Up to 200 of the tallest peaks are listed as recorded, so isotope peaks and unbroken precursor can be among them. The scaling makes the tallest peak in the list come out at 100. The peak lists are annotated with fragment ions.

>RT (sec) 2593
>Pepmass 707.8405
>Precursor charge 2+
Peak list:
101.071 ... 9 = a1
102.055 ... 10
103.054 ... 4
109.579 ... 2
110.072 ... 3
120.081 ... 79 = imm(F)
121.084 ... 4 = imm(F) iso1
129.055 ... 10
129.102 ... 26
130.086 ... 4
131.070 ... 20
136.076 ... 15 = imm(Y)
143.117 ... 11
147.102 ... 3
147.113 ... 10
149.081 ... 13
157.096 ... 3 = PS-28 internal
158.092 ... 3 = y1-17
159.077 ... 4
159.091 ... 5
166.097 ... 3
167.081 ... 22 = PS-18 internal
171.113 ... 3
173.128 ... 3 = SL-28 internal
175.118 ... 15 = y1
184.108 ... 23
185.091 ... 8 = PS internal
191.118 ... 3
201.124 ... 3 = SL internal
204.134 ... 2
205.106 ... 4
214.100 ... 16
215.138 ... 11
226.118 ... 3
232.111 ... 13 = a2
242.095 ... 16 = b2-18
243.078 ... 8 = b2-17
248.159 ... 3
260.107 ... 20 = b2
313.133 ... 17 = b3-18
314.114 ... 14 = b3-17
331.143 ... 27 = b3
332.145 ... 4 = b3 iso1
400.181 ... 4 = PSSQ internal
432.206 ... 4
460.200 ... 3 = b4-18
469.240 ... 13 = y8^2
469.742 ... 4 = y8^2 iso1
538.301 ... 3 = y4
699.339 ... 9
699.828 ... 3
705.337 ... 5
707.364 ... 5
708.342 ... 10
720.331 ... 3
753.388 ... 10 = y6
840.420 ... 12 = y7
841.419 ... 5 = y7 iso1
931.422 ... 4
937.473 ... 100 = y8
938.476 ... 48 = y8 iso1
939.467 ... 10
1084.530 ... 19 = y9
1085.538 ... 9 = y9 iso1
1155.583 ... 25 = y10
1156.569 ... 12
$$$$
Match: QMAFPSSQSLYR (prob. 0.99)
Mods: none
Formula: C62H95N17O19S
Cleavages seen: 7 of 11
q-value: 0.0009
Taxon: Homo sapiens
Residues the ladder does not order: Q1-M2, S7-Q8, S9-Y11

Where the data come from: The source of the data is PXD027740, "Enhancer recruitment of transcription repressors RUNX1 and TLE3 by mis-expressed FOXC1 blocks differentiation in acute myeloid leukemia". Organism: Homo sapiens. Sample conditions: clinical group: acute myeloid leukemia; treatment: FOXC1 antibody pull-down; extract: RIME immunoprecipitate. The digesting enzyme was trypsin. The fragmentation method was HCD, and the measurements were made on Q Exactive.